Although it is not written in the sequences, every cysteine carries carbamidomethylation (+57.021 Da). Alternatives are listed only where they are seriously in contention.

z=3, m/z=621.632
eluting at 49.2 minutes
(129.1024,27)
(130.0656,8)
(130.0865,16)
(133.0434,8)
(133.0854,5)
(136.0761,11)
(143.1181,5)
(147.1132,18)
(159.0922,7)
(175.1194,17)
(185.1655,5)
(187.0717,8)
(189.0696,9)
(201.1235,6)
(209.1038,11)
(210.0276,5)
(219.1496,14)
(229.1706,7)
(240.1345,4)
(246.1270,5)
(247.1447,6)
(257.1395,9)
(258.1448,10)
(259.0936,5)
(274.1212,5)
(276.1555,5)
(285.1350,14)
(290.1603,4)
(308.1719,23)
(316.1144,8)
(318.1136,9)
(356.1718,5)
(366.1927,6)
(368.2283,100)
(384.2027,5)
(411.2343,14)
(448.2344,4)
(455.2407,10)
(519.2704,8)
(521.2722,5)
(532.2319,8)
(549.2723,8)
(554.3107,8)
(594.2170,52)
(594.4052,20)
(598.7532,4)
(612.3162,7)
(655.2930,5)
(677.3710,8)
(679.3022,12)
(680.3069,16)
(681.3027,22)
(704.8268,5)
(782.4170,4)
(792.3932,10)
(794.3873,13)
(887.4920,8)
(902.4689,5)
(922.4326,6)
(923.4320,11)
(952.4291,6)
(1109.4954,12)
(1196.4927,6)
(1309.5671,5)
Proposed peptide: VAHFVLDECDKCLEK
Chance of being right: 99%
Mods: only the fixed ones; Molecular formula: C80H127N21O26S2; Backbone bonds with an ion: 11 of 14; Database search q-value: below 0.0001; Species: Toxoplasma gondii; Neutral mass: 1861.874 Da; Order not fixed by the main ion series: V1-H3, C12-L13
Ions assigned:
129.1024 y1-H2O+
130.0865 y1-NH3+
133.0434 C(cam) immonium
143.1181 a2+
147.1132 y1+
258.1448 y2-H2O+
276.1555 y2+
290.1603 b3-H2O+
308.1719 b3+
356.1718 internal-AHF
384.2027 internal-HFV
455.2407 b4+
532.2319 y8-H2O++
549.2723 y4+
554.3107 b5+
598.7532 y9++
655.2930 y10++
677.3710 y5+
704.8268 y11++
782.4170 b7+
792.3932 y6+
952.4291 y7+
1196.4927 y9+
1309.5671 y10+

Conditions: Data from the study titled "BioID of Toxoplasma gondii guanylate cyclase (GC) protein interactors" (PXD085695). Biological source: Toxoplasma gondii RH. Experimental condition: strain: RH; material: tachyzoites (purified from human foreskin fibroblasts); treatment: biotin 160 µM; time: 18 h; medium: D10 medium on human foreskin fibroblasts; extract: streptavidin pull-down of biotinylated proteins, on-bead trypsin digest. enzyme=trypsin. The instrument in this experiment was Q Exactive.